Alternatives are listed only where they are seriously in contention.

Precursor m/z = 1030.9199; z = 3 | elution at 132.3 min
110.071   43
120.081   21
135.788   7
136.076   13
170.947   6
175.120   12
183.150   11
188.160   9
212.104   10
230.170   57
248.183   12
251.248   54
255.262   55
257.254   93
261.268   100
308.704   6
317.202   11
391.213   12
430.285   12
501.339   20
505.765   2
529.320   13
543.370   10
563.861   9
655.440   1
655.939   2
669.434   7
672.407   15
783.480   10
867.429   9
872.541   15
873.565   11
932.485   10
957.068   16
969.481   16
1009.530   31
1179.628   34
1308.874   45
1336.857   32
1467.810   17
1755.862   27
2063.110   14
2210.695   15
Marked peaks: y1+ +R at 175.120, y9+ at 969.481, y11+ +PI at 1179.628, b1+ +[TMT6plex]-S at 317.202, b2+ +L at 430.285, b3+ +I at 543.370, b4+ +E at 672.407, b6++ +K[TMT6plex]P at 563.861, b8+ +PI at 1336.857, Imm-F at 120.081, tag ion at 230.170
Likeliest peptide: [TMT6plex]-SLIEK[TMT6plex]PPILGGSFNPITGTMLSGFR
ID confidence: 90%
Next best: none found
Chemical formula: C136[13C]8H234N32[15N]2O38S | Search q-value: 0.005 | Protein: Mediator of RNA polymerase II transcription subunit 19 (Med19, Q8C1S0) | Measured neutral mass: 3089.738 Da

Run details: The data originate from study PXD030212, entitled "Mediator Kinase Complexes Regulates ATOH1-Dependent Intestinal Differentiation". The sample comes from Mus musculus. Enzyme used for proteolysis: trypsin. Note that the instrument was Orbitrap Exploris 480.